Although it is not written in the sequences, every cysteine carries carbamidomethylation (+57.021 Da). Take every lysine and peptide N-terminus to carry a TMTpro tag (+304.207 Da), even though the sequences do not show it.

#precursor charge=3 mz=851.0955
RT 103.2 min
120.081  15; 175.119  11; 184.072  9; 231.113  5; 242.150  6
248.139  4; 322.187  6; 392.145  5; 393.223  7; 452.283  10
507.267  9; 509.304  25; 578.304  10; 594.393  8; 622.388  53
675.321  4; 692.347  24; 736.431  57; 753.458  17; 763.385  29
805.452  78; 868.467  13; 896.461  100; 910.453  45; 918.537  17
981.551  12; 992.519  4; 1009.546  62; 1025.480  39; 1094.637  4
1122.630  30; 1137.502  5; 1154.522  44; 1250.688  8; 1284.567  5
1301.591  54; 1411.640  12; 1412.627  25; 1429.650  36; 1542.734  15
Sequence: FGINCLIQFEDFANANAFR (0.99)
Modified residues: only the fixed ones
Molecular formula: C110[13C]7H172N28[15N]2O32S
Theoretical neutral mass: 2550.2650 Da
Mass error: -0.1 ppm
Explained intensity: 86%
Backbone bonds with an ion: 18 of 18
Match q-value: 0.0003
Measured neutral mass: 2550.265 Da
Peak assignments: y1 (175.119); y2 (322.187); y3 (393.223); y4 (507.267); y5 (578.304); y6 (692.347); y7 (763.385); y8 (910.453); y9 (1025.480); y10 (1154.522); y11 (1301.591); y12 (1429.650); y13 (1542.734); b1 (452.283); b2 (509.304); b3 (622.388); b4 (736.431); b5 (896.461); b6 (1009.546); b7 (1122.630); b8 (1250.688); y6-NH3 (675.321); y10-NH3 (1137.502); y11-NH3 (1284.567); y12-H2O (1411.640); y12-NH3 (1412.627); b6-NH3 (992.519); a3 (594.393); a5 (868.467); a6 (981.551); a7 (1094.637); int IQ (242.150); int FED (392.145); Imm-F (120.081)

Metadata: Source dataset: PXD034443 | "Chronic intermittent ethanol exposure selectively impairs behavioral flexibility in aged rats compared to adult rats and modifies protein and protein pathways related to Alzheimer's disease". The sample material stems from Rattus norvegicus. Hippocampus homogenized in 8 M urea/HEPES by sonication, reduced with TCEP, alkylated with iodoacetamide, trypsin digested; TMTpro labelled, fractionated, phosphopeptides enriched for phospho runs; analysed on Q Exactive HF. Sample details: material: hippocampus; time: young adult (8 weeks old at start); tmt mix: ethanol gavage and water gavage rats; fraction: 15. The protease here was trypsin. Instrument = Q Exactive HF.